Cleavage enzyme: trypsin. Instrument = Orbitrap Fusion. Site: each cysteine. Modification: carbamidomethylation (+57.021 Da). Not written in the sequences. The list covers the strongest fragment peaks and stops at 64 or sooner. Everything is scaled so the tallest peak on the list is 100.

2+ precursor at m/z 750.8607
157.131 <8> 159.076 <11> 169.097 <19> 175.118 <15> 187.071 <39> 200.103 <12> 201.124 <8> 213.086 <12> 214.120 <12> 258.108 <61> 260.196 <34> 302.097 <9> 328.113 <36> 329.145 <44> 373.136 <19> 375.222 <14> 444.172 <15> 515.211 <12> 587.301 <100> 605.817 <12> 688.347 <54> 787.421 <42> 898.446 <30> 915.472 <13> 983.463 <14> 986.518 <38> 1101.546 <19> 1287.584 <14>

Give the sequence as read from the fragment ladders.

In neutral form, the 2+ precursor at m/z 750.8607 has a mass of 1499.707 Da.

y series, C-terminal end first, starting from the mass of water plus a proton (19.018):
y2 260.196: +241.178 = a gap consistent with K + L/I
y3 375.222: +115.026 = D
y5 587.301: +212.079 = a gap consistent with D + P
y6 688.347: +101.046 = T
y7 787.421: +99.074 = V
y8 915.472: +128.051 = Q
y9 986.518: +71.046 = A
y10 1101.546: +115.028 = D
From the last y ion up to MH+: 399.17 = a gap of unknown composition

Start at 1.007 (a proton) and follow the b series from the N-terminus:
b(n) 214.120: +213.113 = a gap consistent with G + R, or N + V
b(n) 329.145: +115.025 = D
b(n) 515.211: +186.066 = a gap consistent with W, or A + D, or E + G

Joining the ladders at b 329.145 and y 1101.546: 71.03 = A

Combined: <213.113>DADAQVT<212.079>D<241.178>. These steps give only the mass of each gap.

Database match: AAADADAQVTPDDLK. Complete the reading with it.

Gap 213.113 -> AAA (213.111)
Gap 212.079 -> PD (212.080)
Gap 241.178 -> LK (241.179)
The whole peptide comes to 1499.710 Da, against 1499.707 measured.

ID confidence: firm
Explained peaks:
ion	m/z
y2	260.20
y3	375.22
y5	587.30
y6	688.35
y7	787.42
y8	915.47
y9	986.52
y10	1101.55
y12	1287.58
b3	214.12
b4	329.15
b6	515.21
y8-NH3	898.45
internal AD-CO	159.08
internal AD	187.07
internal AQ	200.10
internal VT	201.12
internal PD	213.09
internal AAD	258.11
internal DAD	302.10
internal PDD	328.11
internal ADAD	373.14